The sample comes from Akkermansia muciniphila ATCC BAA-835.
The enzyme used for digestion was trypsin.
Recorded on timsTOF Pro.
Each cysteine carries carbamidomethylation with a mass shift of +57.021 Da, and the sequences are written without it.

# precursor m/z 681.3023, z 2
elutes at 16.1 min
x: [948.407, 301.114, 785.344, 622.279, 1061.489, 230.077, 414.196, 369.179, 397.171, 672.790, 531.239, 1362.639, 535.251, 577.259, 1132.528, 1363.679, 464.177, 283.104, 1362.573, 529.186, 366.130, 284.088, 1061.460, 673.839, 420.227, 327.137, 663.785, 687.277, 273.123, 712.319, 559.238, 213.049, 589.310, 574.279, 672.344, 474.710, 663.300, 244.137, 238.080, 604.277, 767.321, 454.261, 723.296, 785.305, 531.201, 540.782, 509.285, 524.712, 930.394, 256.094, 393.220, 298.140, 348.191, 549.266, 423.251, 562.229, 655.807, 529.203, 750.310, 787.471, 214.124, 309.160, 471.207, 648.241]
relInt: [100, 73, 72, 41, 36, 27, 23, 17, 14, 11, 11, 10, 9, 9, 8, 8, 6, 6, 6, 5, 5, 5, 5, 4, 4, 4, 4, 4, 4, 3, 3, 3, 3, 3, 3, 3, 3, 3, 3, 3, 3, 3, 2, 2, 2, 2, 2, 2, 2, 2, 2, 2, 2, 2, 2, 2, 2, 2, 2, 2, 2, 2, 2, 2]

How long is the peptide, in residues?
11 residues.

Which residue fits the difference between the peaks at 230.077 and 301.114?
The two peaks differ by 71.037; this matches alanine (A), residue mass 71.037.

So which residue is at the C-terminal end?
Lysine (K)

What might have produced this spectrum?
DNALYYSDWSK (confidence 99%)

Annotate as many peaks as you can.
y_3 (420.227) | y_4 (535.251) | y_5 (622.279) | y_6 (785.344) | y_7 (948.407) | y_7++ (474.710) | y_8 (1061.489) | y_9 (1132.528) | b_2 (230.077) | b_3 (301.114) | b_4 (414.196) | b_5 (577.259) | y_5-H2O (604.277) | y_7-H2O (930.394) | b_2-NH3 (213.049) | b_3-H2O (283.104) | b_3-NH3 (284.088) | b_4-NH3 (397.171) | b_6-NH3 (723.296) | a_3 (273.123) | a_5 (549.266) | p-NH3++ (672.790) | internal-ALY (348.191) | internal-YSD (366.130)

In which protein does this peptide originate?
Putative ATP/GTP-binding protein (Amuc_0066, B2ULC2), residues 237 to 247.

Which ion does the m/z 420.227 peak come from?
The ion observed at m/z 420.227 is y_3. It represents the last 3 residues (WSK), charge 1+.